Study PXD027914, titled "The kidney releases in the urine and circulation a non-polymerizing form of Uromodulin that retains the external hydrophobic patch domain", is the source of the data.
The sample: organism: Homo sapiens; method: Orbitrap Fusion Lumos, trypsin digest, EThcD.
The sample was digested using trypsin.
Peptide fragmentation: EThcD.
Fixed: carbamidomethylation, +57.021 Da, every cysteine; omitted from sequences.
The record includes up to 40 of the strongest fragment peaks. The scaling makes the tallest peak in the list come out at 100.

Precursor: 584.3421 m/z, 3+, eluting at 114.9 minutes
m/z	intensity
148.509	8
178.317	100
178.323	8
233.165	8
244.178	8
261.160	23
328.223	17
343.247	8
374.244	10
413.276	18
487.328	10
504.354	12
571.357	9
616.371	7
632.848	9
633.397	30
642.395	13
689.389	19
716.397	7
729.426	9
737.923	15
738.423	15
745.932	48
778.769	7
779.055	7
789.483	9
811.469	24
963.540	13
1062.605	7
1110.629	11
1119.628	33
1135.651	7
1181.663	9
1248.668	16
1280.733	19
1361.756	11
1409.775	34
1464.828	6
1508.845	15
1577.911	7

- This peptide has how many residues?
  It has 16 residues.

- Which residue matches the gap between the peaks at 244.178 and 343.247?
  Gap of 99.069 observed, consistent with residue mass 99.068 for valine (V).

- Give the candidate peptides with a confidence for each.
  FLLLEGVHPSAVEVLK, probability 99%

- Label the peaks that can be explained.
  y14++ 745.932; c13 1409.775; z11 1119.628; c5 633.397; c15++ 811.469; b2 261.160; c12 1280.733; y13++ 689.389; z12 1248.668; z14++ isotope 738.423; z14++ 737.923; c14 1508.845; z9 963.540; z6 642.395; c4 504.354; c10 1110.629; z13 1361.756; b3 374.244; b4 487.328; c7 789.483; c11 1181.663; y12++ 632.848; z5 571.357; z7 729.426; z2 244.178; a2 233.165; z3 343.247; y11 1135.651; b5 616.371; z10 1062.605

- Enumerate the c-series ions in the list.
  c4, c5, c7, c10, c11, c12, c13, c14 and c15.